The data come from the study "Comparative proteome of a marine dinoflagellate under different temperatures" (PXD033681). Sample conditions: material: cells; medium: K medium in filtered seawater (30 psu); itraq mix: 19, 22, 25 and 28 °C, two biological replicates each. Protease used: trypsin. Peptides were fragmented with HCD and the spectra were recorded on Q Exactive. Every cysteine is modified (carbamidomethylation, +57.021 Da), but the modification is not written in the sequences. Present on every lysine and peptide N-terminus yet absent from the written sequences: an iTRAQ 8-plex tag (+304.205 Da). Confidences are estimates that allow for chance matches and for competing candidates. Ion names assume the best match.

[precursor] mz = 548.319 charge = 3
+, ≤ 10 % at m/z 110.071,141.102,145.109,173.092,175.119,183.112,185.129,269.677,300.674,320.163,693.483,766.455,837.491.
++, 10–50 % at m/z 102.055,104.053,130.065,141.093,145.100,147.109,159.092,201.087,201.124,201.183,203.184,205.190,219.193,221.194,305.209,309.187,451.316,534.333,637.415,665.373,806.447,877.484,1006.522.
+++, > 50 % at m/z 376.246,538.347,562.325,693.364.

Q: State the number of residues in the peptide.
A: Its length is 9 residues.

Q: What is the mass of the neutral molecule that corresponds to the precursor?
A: Take the m/z, subtract 1.00728, multiply what remains by 3, and you get 1641.935 Da.

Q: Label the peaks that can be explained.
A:
m/z 102.055: immonium E
m/z 104.053: immonium M
m/z 159.092: immonium W
m/z 173.092: internal-AE-CO
m/z 185.129: internal-LA
m/z 201.087: internal-AE
m/z 269.677: y2++
m/z 305.209: intact tag
m/z 376.246: b1
m/z 451.316: y1
m/z 534.333: a2
m/z 538.347: y2
m/z 562.325: b2
m/z 637.415: y3
m/z 665.373: a3
m/z 693.364: b3
m/z 766.455: y4
m/z 806.447: b4
m/z 837.491: y5
m/z 877.484: b5
m/z 1006.522: b6

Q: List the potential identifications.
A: AWMLAEVSK
Posterior probability: 99%